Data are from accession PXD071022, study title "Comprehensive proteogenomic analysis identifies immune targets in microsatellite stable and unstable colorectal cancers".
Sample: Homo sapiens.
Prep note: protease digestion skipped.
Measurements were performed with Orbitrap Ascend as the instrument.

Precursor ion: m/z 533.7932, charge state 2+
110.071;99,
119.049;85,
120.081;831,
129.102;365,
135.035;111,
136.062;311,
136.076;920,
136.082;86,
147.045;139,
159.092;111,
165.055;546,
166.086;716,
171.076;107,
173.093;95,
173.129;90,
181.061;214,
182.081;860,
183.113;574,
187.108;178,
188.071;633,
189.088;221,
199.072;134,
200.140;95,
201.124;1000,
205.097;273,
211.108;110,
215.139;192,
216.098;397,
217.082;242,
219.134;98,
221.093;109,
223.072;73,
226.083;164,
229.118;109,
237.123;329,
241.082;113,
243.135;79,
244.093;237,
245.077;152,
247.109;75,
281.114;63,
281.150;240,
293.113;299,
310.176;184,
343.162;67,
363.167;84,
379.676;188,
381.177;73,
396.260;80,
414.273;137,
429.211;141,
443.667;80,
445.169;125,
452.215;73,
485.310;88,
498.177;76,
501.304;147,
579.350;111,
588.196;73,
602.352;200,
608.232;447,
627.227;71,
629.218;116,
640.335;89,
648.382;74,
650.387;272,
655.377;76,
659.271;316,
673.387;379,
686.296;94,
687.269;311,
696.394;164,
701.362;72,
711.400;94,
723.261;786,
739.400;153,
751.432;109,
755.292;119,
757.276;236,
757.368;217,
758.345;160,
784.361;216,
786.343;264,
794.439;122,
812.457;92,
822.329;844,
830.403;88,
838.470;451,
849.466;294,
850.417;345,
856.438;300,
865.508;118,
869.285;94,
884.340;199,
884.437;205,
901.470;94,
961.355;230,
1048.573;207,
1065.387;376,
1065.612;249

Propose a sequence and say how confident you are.
- EVSTAKLTAF	firm

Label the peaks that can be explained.
120.081 -> immonium F, 166.086 -> y1+, 201.124 -> a2+, 211.108 -> b2-H2O+, 229.118 -> b2+, 237.123 -> y2+, 579.350 -> y5+, 650.387 -> y6+, 711.400 -> b7-H2O+, 751.432 -> y7+, 812.457 -> b8-H2O+, 838.470 -> y8+

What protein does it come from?
Bridge-like lipid transfer protein family member 2 (BLTP2, Q14667), residues 734 to 743.

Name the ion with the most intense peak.
m/z 201.124 represents a2+, namely the first 2 residues (EV), charge 1+, minus CO.

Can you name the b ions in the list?
b2.

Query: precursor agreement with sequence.
That is an error of +1.1 ppm, since the calculated m/z is 533.7926.